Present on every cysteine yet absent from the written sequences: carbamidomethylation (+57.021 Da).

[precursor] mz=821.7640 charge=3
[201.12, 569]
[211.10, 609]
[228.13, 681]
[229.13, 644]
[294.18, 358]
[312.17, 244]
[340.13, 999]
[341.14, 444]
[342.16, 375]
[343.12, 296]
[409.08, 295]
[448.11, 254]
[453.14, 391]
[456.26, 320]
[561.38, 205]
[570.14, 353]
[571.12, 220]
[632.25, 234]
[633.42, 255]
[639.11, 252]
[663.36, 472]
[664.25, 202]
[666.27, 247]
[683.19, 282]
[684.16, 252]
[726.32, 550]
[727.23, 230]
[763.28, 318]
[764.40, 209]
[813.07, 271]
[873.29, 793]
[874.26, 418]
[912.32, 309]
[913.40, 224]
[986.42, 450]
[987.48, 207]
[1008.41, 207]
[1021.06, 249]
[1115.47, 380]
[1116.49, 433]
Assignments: y2 = 294.18, y3 = 409.08, y5 = 639.11, y6 = 726.32, y7 = 873.29, y8 = 986.42, y9 = 1115.47, y11++ = 663.36, b4 = 456.26, b6 = 683.19, b8 = 912.32, b2-H2O = 211.10, b9-NH3 = 1008.41, a2 = 201.12, b5 or b10++ = 570.14, b6-NH3 or b12-H2O++ = 666.27, y6 isotope = 727.23, y7 isotope = 874.26, b8 isotope = 913.40, y8 isotope = 987.48
First choice: DILNNINDILPLEIFSTEDFK, 0.99
Molecular formula: C112H175N25O37
Monoisotopic mass: 2462.2581 Da
Precursor error: +4.9 ppm
Protein match: Toxin YobL (yobL, O34330)
Position in protein: 124-144
Taxon: Bacillus subtilis

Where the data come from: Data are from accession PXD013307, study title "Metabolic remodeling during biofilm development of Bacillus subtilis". The sample was taken from Bacillus subtilis subsp. subtilis NCIB 3610 = ATCC 6051 = DSM 10. Experimental condition: strain: NCIB 3610; material: pellicle biofilm cells; time: 28 h. Proteins were subjected to digestion with trypsin. Fragmentation: HCD. Fragment m/z values are accurate only to about 0.5.